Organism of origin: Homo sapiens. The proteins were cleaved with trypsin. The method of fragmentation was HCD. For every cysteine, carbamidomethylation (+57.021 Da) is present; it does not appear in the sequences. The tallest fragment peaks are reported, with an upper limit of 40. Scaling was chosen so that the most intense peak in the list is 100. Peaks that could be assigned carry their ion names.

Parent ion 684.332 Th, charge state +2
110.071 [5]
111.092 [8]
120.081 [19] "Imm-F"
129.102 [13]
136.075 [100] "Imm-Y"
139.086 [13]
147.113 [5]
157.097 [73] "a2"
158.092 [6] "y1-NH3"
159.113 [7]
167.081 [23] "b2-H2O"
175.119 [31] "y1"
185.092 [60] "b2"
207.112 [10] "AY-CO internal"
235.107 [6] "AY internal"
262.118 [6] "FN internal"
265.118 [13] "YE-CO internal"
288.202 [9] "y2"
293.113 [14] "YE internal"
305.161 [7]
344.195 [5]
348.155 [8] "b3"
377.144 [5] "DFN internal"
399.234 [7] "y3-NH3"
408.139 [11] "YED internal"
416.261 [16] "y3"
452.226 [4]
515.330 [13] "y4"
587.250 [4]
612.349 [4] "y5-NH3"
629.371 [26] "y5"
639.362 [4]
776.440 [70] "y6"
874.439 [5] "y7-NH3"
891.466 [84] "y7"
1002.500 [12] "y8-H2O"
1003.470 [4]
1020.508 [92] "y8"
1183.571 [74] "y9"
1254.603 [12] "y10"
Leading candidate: (+42.01)-AAYEDFNVQLR, 99%
Share of listed intensity explained: 91%; Bonds covered: 10 of 10; Source protein: Mucin-5B (MUC5B, Q9HC84); Location: 109-119; Species: Homo sapiens; Precursor neutral mass: 1366.649 Da